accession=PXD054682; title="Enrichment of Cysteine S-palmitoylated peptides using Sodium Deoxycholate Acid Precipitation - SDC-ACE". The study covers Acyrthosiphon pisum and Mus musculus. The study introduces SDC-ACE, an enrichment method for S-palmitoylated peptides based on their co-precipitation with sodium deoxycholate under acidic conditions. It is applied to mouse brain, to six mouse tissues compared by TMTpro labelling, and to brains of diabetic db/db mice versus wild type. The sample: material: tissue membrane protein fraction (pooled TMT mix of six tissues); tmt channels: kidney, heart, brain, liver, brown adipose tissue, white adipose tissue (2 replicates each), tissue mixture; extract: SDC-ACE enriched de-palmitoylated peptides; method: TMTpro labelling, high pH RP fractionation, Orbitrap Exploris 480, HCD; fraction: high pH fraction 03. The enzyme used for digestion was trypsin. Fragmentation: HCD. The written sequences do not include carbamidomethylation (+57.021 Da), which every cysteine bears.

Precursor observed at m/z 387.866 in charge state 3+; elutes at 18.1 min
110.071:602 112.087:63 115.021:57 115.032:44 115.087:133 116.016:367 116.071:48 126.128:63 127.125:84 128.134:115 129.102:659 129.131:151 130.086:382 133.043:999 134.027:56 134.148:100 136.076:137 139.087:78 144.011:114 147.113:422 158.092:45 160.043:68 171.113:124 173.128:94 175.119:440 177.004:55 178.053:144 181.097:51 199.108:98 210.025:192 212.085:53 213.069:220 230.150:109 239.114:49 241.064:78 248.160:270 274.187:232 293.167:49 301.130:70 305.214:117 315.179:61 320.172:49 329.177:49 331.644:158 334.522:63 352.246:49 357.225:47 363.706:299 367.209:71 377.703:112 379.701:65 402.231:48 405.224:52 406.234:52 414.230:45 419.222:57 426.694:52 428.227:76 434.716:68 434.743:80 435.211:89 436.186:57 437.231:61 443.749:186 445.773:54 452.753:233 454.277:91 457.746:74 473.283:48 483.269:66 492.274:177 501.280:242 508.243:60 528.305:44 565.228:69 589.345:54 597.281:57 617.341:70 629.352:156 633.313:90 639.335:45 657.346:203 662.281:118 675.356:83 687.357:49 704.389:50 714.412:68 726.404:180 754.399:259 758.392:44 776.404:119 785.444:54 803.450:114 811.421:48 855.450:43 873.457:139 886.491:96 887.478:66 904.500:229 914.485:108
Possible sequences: {"CPTVRYHTK": "very strong"}
Molecular formula: C50H80N16O14S | Explained intensity: 46% | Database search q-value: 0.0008 | Taxon: Mus musculus | Measured neutral mass: 1160.576 Da | Stretches of unproven order: R5-H7
Peak labels: 147.113: y1; 248.160: y2; 704.389: y5; 803.450: y6; 402.231: y6++; 904.500: y7; 452.753: y7++; 501.280: y8++; 334.522: y8+++; 508.243: b8++; 129.102: y1-H2O; 130.086: y1-NH3; 230.150: y2-H2O; 116.071: y2-NH3++; 367.209: y3-H2O; 687.357: y5-NH3; 785.444: y6-H2O; 886.491: y7-H2O; 887.478: y7-NH3; 443.749: y7-H2O++; 492.274: y8-H2O++; 597.281: b5-NH3; 133.043: a1; 357.225: int TVR; 454.277: int PTVR; 617.341: int PTVRY; 754.399: int PTVRYH; 110.071: Imm-H; 112.087: Imm-R-NH3; 136.076: Imm-Y